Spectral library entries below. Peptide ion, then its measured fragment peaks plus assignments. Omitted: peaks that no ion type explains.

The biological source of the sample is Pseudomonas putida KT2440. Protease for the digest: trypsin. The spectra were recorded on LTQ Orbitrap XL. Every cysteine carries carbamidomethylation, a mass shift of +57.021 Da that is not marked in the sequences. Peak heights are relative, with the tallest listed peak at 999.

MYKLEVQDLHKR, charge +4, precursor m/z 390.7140
110.071	82	immonium H
136.075	999	immonium Y
175.118	718	y1
215.138	310	int(LE-28)
220.640	513	y3^2
243.134	326	int(LE)
277.183	602	y4^2
303.214	517	y2
440.272	505	y3
448.257	532	y7^2
512.784	186	y8^2
553.357	81	y4
569.322	677	y9^2
668.381	351	y5
Probability correct: 99%

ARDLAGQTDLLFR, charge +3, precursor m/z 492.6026
175.118	616	y1
322.187	596	y2
435.271	971	y3
456.255	285	b4
527.292	999	b5
548.353	950	y4
584.313	551	b6
663.379	659	y5
712.370	292	b7
764.427	625	y6
Probability correct: 99%